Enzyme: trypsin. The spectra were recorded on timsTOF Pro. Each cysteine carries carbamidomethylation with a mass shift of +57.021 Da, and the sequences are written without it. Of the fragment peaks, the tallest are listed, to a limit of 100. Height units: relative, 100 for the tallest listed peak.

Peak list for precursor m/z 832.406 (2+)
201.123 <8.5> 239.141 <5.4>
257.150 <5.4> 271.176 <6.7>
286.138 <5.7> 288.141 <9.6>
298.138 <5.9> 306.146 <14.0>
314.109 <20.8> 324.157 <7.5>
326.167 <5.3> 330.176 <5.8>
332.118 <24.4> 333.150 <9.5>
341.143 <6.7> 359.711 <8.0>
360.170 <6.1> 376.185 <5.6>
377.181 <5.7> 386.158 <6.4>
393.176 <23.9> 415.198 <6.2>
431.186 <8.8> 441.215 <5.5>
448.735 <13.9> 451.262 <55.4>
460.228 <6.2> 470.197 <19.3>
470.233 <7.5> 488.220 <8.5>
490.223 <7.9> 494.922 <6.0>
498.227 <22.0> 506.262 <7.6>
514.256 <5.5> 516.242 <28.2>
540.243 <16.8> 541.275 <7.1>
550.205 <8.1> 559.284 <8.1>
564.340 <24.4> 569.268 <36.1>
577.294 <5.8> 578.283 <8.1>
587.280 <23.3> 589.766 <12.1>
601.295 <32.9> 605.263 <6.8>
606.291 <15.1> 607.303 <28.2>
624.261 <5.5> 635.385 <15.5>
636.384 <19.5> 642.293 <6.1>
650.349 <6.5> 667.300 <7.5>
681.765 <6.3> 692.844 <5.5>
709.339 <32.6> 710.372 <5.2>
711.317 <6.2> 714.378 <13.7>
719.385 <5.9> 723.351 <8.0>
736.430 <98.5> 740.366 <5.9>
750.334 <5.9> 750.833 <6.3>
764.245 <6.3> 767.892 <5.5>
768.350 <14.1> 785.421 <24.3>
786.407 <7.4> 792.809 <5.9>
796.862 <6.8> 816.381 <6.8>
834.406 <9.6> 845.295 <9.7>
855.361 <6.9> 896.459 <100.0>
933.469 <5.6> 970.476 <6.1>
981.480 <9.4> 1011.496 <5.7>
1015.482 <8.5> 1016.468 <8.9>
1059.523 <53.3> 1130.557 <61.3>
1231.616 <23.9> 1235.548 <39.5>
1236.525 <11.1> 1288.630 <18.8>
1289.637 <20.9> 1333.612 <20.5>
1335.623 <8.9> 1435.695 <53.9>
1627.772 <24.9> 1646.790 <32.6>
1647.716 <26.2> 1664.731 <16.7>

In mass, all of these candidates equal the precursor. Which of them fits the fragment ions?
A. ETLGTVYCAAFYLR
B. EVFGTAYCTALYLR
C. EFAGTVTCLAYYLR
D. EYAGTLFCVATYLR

Answer: B (EVFGTAYCTALYLR). How many b and y ions match? 2 for A, 14 for B, 3 for C and 2 for D.

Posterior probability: 99%
Annotation: 896.459 -> y7+ | 736.430 -> y6+ | 1130.557 -> y9+ | 451.262 -> y3+ | 1435.695 -> y12+ | 1059.523 -> y8+ | 709.339 -> y12-H2O++ | 607.303 -> y10-H2O++ | 516.242 -> b5-H2O+ | 564.340 -> y4+ | 393.176 -> int GTAY | 1231.616 -> y10+ | 587.280 -> b6-H2O+ | 1289.637 -> y11+ 13C | 1288.630 -> y11+ | 635.385 -> y5+ | 768.350 -> b7+ | 306.146 -> int FGT | 448.735 -> y7++ | 201.123 -> a2+ | 271.176 -> y2-NH3+ | 415.198 -> b4-H2O+ | 750.334 -> b7-H2O+ | 377.181 -> int FGTA | 376.185 -> b3+ | 767.892 -> y13++